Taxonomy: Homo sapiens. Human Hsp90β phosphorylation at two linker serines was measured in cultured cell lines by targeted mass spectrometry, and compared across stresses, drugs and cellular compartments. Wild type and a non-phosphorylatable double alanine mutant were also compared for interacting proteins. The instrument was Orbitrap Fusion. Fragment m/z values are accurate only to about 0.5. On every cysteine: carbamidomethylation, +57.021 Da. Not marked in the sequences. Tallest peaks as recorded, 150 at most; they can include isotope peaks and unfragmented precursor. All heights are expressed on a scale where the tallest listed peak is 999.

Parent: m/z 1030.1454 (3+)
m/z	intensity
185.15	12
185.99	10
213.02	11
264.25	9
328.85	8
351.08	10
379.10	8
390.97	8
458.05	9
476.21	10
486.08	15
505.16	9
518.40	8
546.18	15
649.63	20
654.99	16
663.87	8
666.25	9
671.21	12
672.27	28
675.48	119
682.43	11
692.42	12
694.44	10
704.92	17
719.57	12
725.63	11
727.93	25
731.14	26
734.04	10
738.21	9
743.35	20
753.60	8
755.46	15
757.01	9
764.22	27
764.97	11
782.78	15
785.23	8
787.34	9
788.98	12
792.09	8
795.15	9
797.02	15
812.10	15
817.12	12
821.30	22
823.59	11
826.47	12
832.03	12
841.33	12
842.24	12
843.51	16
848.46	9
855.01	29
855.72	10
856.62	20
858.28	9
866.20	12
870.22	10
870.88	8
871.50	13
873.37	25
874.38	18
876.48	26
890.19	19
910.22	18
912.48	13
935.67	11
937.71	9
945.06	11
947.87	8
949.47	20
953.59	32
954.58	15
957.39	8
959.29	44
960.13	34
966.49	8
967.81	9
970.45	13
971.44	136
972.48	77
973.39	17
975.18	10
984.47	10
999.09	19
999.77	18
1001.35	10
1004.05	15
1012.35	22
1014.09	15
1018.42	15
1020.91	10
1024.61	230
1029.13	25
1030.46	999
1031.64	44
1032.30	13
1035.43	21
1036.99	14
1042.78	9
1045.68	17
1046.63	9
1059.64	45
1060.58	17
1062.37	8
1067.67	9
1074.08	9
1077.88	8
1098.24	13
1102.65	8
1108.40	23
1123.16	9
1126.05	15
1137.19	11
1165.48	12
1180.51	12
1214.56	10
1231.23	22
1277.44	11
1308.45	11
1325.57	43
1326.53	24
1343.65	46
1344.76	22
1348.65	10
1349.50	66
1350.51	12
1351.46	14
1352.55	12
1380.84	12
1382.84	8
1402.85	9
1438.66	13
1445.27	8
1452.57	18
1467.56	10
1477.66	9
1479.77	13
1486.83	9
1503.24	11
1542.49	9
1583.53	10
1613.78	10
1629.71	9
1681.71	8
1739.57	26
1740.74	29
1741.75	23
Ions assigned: no assignments
Ranking: no confident match